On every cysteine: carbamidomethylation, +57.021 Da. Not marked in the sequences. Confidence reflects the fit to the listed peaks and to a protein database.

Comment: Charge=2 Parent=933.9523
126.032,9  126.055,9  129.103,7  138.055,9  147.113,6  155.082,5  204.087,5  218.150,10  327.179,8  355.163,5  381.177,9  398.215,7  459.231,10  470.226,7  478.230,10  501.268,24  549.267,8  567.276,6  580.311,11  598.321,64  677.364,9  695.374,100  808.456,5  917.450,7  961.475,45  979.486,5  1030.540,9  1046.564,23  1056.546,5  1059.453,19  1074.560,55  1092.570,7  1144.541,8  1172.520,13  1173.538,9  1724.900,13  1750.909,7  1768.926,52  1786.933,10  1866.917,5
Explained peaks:
mz,ion
147.113,y1+ +K
218.150,y2+ +A
501.268,y5+ +PGE
598.321,y6+ +P
695.374,y7+ +P
808.456,y8+ +L
1059.453,b9+
129.103,y1-H2O+
580.311,y6-H2O+
677.364,y7-H2O+
327.179,b3-H3PO4+
398.215,b4-H3PO4+
961.475,b9-H3PO4+
1074.560,b10-H3PO4+
1866.917,p+
155.082,internal PG
355.163,internal PGEA
381.177,internal PPGE
478.230,internal PPPGE
549.267,internal PPPGEA
Top hit: RTS(ph)ASFSIELPPPGEAK, probability 0.70; else RT(ph)SASFSIELPPPGEAK, probability 0.25
Positional isomers that this scan does not fully resolve.
From protein: G-protein coupled receptors family 1 profile domain-containing protein (A0A913X7H3) | Protein positions: 318-334 | Species: Exaiptasia diaphana

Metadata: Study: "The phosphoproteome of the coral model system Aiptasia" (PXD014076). Sampled organism(s): Exaiptasia diaphana. Phosphoproteomics of the sea anemone Aiptasia comparing aposymbiotic (symbiont-free) and symbiotic anemones. Sample conditions: material: whole anemones; extract: TiO2 phosphopeptide enrichment after high pH fractionation. Protease for the digest: trypsin. Fragments with a clear isotope pattern were recalculated as singly charged ions.